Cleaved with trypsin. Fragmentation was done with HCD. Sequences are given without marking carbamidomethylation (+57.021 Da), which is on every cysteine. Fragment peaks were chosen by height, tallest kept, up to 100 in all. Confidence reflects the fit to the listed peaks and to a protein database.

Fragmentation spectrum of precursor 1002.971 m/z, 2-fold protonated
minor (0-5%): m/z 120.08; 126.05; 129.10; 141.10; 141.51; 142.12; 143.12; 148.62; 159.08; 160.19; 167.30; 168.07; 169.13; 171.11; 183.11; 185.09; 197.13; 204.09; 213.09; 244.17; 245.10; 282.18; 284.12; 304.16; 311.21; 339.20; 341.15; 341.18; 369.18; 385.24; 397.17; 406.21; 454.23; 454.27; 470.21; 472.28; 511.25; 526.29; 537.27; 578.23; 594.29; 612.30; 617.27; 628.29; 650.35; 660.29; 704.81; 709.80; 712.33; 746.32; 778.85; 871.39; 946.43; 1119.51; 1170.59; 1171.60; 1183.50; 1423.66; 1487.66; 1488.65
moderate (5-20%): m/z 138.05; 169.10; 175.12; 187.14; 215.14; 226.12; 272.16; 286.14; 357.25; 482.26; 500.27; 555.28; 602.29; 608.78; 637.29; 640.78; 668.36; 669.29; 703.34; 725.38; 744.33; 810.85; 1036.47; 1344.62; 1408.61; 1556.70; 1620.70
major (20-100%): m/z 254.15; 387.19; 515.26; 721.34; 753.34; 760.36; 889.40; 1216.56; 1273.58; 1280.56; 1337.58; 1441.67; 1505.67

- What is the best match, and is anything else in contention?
  ITGLDPAGPM[+15.9949]FEGTSPNER
Confidence: 99%
Could also be: none in contention

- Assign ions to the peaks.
  120.08 [imm(F)], 141.10 [internal-PA-CO], 143.12 [internal-GL-CO], 159.08 [internal-TG], 169.10 [internal-PA], 171.11 [internal-GL], 175.12 [y1+], 185.09 [internal-SP], 187.14 [a2+], 197.13 [b2-H2O+], 213.09 [internal-DP], 215.14 [b2+], 226.12 [internal-PAG], 244.17 [a3+], 245.10 [internal-PM[+15.9949]], 254.15 [b3-H2O+], 272.16 [b3+], 284.12 [internal-DPA], 286.14 [internal-GLD], 304.16 [y2+], 341.15 [internal-PNE], 357.25 [a4+], 385.24 [b4+], 387.19 [internal-TGLD], 470.21 [internal-PAGPM[+15.9949]], 472.28 [a5+], 482.26 [b5-H2O+], 500.27 [b5+], 515.26 [y4+], 578.23 [internal-PM[+15.9949]FEG], 602.29 [y5+], 608.78 [y11-CH4SO++], 617.27 [internal-PAGPM[+15.9949]F], 637.29 [y12-CH4SO++], 640.78 [y11++], 650.35 [b7-H2O+], 660.29 [y12-H2O++], 668.36 [b7+], 669.29 [y12++], 703.34 [y6+], 704.81 [y13++], 721.34 [y14-CH4SO++], 725.38 [b8+], 744.33 [y14-H2O++], 753.34 [y14++], 760.36 [y7+], 778.85 [y15-CH4SO++], 810.85 [y15++], 871.39 [y8-H2O+], 889.40 [y8+], 946.43 [y18++], 1036.47 [y9+], 1119.51 [y10-CH4SO+], 1183.50 [y10+], 1216.56 [y11-CH4SO+], 1273.58 [y12-CH4SO+], 1280.56 [y11+], 1337.58 [y12+], 1344.62 [y13-CH4SO+], 1408.61 [y13+], 1441.67 [y14-CH4SO+], 1487.66 [y14-H2O+], 1488.65 [y14-NH3+], 1505.67 [y14+], 1556.70 [y15-CH4SO+], 1620.70 [y15+]

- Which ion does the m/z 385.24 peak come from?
  The identity of the m/z 385.24 peak is b4+: the first 4 residues (ITGL), charge 1+.

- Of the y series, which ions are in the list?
  y1, y2, y4, y5, y6, y7, y8, y9, y10, y11, y12, y13, y14, y15 and y18.

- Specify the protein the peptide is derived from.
  Hepatic triacylglycerol lipase (Lipc, P27656), residues 191 to 209.